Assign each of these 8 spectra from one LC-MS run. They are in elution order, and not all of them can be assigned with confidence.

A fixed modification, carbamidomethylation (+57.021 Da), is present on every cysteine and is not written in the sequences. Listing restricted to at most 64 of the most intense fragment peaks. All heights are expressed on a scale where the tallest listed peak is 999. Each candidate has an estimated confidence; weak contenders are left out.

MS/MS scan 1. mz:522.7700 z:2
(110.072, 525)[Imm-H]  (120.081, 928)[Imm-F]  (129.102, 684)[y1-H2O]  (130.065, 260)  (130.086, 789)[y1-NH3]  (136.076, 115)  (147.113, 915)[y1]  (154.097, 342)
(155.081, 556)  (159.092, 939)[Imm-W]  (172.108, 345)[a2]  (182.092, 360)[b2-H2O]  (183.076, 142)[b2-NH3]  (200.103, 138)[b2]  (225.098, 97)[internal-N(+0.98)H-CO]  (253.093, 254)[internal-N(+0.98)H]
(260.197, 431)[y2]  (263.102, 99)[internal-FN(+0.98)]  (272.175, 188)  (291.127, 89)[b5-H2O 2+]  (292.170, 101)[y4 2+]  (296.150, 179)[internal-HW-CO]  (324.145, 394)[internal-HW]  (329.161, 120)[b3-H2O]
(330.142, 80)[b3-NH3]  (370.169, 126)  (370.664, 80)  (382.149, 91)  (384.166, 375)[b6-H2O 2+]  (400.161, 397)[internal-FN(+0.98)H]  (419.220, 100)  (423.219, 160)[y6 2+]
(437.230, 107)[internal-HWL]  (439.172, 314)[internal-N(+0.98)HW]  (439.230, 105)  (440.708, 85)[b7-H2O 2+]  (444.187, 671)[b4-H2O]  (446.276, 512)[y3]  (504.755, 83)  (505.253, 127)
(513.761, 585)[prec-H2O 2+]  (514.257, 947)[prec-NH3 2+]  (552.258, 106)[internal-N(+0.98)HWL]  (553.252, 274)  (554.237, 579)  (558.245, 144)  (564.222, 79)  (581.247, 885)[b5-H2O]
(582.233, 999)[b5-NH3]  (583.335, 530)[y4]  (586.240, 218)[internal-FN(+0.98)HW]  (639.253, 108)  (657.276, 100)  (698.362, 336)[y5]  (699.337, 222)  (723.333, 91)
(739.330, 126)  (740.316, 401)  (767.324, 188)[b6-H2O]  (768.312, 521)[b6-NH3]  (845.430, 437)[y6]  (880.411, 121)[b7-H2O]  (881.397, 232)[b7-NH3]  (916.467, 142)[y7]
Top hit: QAFN(+0.98)HWLK
Confidence: fairly confident
Protein match: Geranylgeranyl pyrophosphate synthase (GGPS1, O95749)

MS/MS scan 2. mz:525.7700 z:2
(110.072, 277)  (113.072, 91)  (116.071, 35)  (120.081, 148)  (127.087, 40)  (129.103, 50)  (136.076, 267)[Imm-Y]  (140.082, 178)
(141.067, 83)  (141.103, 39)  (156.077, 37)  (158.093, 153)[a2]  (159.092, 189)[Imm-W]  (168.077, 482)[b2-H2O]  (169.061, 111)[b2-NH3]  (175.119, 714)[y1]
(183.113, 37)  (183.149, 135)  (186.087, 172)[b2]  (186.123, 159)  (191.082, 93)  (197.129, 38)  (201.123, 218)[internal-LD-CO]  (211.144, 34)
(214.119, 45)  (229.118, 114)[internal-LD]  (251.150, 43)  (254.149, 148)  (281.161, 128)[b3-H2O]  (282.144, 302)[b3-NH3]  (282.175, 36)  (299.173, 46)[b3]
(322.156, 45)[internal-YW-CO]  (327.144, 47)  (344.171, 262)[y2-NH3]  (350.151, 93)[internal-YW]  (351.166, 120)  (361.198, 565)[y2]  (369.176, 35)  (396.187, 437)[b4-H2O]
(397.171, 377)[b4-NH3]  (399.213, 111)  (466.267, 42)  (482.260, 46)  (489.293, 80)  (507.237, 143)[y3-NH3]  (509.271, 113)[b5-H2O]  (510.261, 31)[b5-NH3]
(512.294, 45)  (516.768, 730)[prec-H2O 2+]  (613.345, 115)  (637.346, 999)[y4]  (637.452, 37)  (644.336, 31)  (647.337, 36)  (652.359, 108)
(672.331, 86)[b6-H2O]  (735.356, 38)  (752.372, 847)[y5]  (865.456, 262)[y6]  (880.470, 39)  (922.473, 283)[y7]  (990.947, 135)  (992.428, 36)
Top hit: QGLDIYWR
Confidence: confident
Protein match: Geranylgeranyl pyrophosphate synthase (GGPS1, O95749)

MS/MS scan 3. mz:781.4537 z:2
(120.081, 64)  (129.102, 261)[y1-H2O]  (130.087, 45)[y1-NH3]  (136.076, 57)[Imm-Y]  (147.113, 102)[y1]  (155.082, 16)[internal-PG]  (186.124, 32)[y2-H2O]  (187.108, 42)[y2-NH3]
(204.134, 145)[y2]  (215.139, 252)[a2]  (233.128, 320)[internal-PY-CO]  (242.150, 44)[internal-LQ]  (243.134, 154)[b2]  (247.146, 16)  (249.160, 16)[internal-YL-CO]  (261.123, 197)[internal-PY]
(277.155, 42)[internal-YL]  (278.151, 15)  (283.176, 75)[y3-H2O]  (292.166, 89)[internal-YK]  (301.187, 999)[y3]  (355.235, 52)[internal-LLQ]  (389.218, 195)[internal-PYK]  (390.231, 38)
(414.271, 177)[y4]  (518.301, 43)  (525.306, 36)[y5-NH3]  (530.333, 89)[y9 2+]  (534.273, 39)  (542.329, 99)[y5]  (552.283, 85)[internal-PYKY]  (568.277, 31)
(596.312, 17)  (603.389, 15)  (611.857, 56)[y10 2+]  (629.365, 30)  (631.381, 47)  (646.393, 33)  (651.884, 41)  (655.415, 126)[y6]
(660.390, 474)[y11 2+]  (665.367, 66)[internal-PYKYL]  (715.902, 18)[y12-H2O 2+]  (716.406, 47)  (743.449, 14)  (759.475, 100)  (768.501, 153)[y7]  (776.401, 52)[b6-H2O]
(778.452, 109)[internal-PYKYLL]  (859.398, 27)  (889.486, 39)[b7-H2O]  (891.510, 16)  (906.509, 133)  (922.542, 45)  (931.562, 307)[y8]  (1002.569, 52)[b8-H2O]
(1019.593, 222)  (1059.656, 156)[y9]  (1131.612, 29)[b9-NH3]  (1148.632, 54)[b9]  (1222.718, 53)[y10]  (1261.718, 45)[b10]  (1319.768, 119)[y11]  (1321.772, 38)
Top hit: LEPYKYLLQLPGK
Confidence: confident
Protein match: Geranylgeranyl pyrophosphate synthase (GGPS1, O95749)

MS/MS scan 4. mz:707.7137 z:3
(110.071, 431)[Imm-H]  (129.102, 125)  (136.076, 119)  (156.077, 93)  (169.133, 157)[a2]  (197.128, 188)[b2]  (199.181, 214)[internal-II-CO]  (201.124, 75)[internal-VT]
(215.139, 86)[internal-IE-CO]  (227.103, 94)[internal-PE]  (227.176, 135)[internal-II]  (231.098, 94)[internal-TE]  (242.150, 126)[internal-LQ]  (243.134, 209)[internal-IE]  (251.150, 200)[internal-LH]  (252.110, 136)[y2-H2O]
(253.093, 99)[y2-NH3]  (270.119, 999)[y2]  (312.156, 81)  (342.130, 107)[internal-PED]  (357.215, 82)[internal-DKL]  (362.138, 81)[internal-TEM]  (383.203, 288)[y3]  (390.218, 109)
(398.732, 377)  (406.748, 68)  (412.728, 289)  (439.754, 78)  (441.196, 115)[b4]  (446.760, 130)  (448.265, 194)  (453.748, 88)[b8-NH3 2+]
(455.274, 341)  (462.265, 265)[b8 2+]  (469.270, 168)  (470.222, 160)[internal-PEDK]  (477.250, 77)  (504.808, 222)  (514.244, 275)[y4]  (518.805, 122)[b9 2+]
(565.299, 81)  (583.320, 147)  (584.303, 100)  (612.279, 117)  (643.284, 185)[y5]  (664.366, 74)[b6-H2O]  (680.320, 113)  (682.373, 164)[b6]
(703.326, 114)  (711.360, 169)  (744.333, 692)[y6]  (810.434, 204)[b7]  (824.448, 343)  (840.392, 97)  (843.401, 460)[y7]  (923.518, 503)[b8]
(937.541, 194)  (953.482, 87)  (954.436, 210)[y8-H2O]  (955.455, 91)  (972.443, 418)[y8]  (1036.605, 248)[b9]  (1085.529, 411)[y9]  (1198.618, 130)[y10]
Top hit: VPEDKLQIIIEVTEMLHN
Confidence: confident
Protein match: Geranylgeranyl pyrophosphate synthase (GGPS1, O95749)

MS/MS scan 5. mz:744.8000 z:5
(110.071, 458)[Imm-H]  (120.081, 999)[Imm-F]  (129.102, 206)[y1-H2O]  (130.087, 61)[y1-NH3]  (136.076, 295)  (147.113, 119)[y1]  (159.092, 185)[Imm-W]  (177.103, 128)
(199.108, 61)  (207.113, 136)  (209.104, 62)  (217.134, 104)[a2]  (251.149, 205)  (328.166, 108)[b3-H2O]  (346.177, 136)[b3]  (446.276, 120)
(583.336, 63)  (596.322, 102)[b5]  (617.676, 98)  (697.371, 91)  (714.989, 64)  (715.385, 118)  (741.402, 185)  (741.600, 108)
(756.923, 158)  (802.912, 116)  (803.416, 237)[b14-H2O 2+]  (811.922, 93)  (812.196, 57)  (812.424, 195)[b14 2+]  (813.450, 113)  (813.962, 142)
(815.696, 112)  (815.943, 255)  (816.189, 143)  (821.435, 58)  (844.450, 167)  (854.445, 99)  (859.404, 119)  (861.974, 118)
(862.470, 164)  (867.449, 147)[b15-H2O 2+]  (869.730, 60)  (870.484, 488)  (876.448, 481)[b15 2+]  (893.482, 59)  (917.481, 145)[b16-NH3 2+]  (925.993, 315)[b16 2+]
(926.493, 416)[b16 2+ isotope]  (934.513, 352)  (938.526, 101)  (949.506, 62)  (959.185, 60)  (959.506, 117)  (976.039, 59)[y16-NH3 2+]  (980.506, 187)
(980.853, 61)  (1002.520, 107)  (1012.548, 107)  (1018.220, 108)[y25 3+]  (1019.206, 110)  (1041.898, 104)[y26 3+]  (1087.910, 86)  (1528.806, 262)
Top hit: FPTIHAIWSRPESTQVQNILRQRTENIDIKK with an M+1 precursor
Confidence: doubtful
Not ruled out: FPTIHAIWSRPESTQVQNILRQRTEN(+0.98)IDIKK - doubtful; FPTIHAIWSRPESTQVQN(+0.98)ILRQRTENIDIKK - doubtful; FPTIHAIWSRPESTQVQNILRQ(+0.98)RTENIDIKK - doubtful

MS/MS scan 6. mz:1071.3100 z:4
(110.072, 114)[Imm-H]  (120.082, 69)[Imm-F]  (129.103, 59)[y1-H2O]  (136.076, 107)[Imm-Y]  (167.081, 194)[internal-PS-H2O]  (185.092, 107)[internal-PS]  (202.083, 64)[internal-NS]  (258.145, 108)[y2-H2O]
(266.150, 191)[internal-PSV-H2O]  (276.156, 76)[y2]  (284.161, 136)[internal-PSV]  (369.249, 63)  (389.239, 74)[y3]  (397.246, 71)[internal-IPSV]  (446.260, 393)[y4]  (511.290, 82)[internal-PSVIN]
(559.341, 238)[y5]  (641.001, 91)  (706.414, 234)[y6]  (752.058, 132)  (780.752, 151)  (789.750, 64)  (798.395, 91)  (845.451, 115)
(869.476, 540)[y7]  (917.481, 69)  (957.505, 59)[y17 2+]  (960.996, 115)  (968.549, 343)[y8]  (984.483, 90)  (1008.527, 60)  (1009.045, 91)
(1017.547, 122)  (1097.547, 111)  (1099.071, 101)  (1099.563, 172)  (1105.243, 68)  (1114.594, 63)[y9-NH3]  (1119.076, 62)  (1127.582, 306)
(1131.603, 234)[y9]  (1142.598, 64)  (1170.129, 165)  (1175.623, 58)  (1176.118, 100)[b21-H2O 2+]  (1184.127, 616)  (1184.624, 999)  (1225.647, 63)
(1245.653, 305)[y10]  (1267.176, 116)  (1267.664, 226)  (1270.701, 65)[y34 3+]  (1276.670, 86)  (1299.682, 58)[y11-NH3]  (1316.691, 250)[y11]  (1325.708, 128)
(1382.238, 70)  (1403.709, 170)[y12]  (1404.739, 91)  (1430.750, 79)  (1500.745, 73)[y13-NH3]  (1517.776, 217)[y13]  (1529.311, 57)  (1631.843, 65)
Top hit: DIEDNSKLRRGFPVAHSIYGIPSVINSANYVYFLGLEK
Confidence: fairly confident
Protein match: Geranylgeranyl pyrophosphate synthase (GGPS1, O95749)

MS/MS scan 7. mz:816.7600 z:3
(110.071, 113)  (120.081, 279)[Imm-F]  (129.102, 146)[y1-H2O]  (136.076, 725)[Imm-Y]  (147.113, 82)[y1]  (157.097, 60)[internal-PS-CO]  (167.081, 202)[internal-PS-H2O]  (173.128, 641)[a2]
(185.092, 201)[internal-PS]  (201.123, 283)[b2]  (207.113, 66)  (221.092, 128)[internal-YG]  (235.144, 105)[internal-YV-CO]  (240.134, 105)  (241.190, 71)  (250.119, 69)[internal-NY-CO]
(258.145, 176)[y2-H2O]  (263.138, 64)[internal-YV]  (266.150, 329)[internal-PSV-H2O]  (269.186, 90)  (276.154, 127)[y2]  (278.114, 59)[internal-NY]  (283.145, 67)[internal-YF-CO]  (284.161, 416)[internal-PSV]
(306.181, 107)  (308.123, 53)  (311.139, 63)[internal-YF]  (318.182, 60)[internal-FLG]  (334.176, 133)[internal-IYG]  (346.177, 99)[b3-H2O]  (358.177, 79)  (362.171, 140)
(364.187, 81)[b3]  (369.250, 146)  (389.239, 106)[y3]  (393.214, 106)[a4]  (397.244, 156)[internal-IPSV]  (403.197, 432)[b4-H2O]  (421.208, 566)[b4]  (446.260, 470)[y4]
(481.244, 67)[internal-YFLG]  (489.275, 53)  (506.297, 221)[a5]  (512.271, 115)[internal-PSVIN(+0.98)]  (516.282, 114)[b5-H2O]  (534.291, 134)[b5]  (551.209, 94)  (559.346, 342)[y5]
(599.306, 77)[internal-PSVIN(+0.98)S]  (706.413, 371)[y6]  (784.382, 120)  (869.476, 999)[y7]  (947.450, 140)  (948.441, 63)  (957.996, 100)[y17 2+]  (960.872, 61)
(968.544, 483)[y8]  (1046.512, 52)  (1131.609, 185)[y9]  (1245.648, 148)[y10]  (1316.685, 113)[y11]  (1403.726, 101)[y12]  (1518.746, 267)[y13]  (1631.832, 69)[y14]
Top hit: SIYGIPSVIN(+0.98)SANYVYFLGLEK
Confidence: confident
Protein match: Geranylgeranyl pyrophosphate synthase (GGPS1, O95749)

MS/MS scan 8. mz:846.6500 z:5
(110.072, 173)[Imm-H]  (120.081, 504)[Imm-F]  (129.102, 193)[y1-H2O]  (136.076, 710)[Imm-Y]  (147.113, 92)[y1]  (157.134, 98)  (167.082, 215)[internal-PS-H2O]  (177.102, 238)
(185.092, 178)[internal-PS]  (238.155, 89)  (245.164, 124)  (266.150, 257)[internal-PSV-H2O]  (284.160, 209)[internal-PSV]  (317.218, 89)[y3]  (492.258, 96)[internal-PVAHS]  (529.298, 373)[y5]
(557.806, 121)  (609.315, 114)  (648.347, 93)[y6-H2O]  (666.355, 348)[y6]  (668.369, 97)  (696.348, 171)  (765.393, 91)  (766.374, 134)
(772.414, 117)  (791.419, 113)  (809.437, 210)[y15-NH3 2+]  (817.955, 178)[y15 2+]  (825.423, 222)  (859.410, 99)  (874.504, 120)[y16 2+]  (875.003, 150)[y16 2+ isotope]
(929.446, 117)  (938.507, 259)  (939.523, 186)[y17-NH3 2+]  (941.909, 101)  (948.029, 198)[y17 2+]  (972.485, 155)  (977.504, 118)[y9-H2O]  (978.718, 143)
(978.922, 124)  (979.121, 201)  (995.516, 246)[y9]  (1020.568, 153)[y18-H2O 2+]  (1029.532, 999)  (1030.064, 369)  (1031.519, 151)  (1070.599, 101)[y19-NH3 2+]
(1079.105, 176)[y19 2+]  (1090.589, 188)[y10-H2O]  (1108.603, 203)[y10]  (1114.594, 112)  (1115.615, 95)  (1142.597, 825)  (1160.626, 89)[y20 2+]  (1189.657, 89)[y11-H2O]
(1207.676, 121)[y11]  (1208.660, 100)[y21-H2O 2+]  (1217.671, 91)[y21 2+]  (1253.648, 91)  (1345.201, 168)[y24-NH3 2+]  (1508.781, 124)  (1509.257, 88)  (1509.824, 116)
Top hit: (+42.01)-FPVAHSIYGIPSVINSANYVYFLGLEKVLTLDHPDAVK
Confidence: fairly confident
Protein match: Geranylgeranyl pyrophosphate synthase (GGPS1, O95749)

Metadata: Source species: Homo sapiens. Fragmentation was carried out by HCD.